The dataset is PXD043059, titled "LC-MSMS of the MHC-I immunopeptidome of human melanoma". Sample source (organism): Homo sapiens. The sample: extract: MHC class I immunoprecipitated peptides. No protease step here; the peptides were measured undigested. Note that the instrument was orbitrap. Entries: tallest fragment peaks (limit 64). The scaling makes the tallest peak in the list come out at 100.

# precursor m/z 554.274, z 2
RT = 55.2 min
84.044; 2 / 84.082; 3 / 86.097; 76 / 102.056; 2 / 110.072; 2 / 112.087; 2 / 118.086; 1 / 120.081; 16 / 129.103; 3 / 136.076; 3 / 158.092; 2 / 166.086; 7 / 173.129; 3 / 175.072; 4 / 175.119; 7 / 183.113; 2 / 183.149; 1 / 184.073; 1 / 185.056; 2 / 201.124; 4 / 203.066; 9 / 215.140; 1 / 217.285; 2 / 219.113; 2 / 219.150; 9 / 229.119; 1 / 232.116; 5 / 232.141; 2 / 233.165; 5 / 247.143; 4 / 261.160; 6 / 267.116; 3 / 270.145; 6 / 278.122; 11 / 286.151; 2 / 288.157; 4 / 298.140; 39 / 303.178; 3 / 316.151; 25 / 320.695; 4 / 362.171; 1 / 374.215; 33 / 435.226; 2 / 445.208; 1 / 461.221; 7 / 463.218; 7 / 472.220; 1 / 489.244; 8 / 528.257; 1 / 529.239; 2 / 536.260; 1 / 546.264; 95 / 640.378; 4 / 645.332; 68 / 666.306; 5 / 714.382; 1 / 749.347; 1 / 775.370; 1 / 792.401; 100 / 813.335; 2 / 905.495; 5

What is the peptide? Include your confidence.
DSIFVGDAAGR
Conf.: almost certain, 99%

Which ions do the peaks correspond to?
175.119 -> y1, 232.141 -> y2, 303.178 -> y3, 374.215 -> y4, 489.244 -> y5, 546.264 -> y6, 645.332 -> y7, 792.401 -> y8, 203.066 -> b2, 316.151 -> b3, 463.218 -> b4, 158.092 -> y1-17, 286.151 -> y3-17, 472.220 -> y5-17, 528.257 -> y6-18, 529.239 -> y6-17, 775.370 -> y8-17, 185.056 -> b2-18, 298.140 -> b3-18, 445.208 -> b4-18, 175.072 -> a2, 288.157 -> a3, 435.226 -> a4, 173.129 -> SI-28 internal, 183.113 -> SI-18 internal, 201.124 -> SI internal, 219.150 -> FV-28 internal, 233.165 -> IF-28 internal, 247.143 -> FV internal, 261.160 -> IF internal, 86.097 -> imm(L/I), 112.087 -> imm(R-17), 120.081 -> imm(F)

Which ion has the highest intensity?
The ion at m/z 792.401 is y8, corresponding to the last 8 residues (FVGDAAGR), charge 1+.

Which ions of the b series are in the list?
b2, b3 and b4.

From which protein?
Bifunctional polynucleotide phosphatase/kinase (PNKP, Q96T60), residues 283 to 293.

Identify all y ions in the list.
y1, y2, y3, y4, y5, y6, y7 and y8.